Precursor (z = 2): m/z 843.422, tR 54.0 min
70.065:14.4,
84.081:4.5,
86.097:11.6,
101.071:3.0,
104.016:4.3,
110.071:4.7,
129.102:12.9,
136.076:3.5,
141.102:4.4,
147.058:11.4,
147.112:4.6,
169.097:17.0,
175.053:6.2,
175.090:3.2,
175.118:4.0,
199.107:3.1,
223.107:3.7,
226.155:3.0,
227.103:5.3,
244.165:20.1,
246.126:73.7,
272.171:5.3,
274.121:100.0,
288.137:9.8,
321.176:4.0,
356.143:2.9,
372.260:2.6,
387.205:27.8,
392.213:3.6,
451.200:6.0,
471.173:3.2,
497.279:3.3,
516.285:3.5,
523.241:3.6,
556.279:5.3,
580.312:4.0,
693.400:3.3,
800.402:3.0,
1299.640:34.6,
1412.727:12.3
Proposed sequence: C(+71.04)VLPEEDSGELAKPK
Conf.: 0.90
Modifications: propionamide on C1
Calculated monoisotopic mass: 1684.8342 Da
Intensity explained: 76%
Bond coverage: 5 of 14
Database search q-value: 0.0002
Residues the ladder does not order: C1-V2, P4-A12
Ions assigned:
147.11  y1 +K
244.17  y2 +P
372.26  y3 +K
1299.64  y12
1412.73  y13 +L
274.12  b2 +C(+71.04)V
387.21  b3 +L
129.10  y1-H2O
226.16  y2-H2O
147.06  a1
246.13  a2
199.11  PE-CO internal
227.10  PE internal
356.14  PEE internal
471.17  PEED internal
70.07  immonium P
84.08  immonium K-NH3
86.10  immonium L/I

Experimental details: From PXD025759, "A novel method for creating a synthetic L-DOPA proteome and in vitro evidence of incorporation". Species sampled: Homo sapiens. Recorded for this sample: strain: SH-SY5Y; material: cell lysate tryptic digest (pooled, untreated cells); treatment: none (unconverted control digest); dose: none. The digestion used trypsin. Instrument | Q Exactive.